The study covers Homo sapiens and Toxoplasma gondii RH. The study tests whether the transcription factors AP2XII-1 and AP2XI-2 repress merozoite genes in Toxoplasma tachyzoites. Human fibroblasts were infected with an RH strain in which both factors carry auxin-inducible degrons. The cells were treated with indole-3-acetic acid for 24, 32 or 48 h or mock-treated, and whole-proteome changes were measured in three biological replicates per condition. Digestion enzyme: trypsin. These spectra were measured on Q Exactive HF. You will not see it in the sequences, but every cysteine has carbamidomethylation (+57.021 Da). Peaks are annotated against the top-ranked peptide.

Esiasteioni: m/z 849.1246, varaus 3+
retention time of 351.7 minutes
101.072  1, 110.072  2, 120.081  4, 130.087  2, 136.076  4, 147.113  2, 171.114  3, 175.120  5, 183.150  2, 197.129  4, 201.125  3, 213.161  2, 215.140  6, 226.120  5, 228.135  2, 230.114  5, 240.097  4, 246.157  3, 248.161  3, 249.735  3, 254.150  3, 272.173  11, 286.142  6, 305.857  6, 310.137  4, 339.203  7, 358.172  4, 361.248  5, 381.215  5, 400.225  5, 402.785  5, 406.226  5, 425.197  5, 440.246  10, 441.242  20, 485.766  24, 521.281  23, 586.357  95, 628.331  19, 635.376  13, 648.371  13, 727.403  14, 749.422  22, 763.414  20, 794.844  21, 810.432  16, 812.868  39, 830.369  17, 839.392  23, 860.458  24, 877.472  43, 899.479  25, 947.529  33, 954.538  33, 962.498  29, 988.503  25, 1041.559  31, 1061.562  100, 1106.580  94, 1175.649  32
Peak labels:
586.36: y5
1106.58: y9
877.47: y7
1041.56: b12
988.50: y8-NH3
899.48: b10
860.46: y7-NH3
749.42: y6
628.33: b7
810.43: b9-H2O
727.40: b8
339.20: PQL internal
286.14: b3
215.14: LT internal
361.25: y3
226.12: PQ internal
230.11: TQ internal
358.17: TQQ internal
136.08: imm(Y)
197.13: LT-H2O internal
201.13: SL internal
248.16: y2
171.11: AV internal
147.11: y1
130.09: y1-NH3
101.07: imm(Q)
Putative peptide: SPTSLAAVTAAAVDALTQQYPQLTK [0.98]
Mods: none; Chemical formula: C112H185N29O38; Monoisotopic mass: 2544.3435 Da; Precursor error: +3.3 ppm; Share of listed intensity explained: 47%; Cleavages seen: 12 of 24; Organism: Toxoplasma gondii; Residues whose order the peaks leave open: S1-T3, S4-A7, T9-A10, V13-L16, T17-Q18, P21-Q22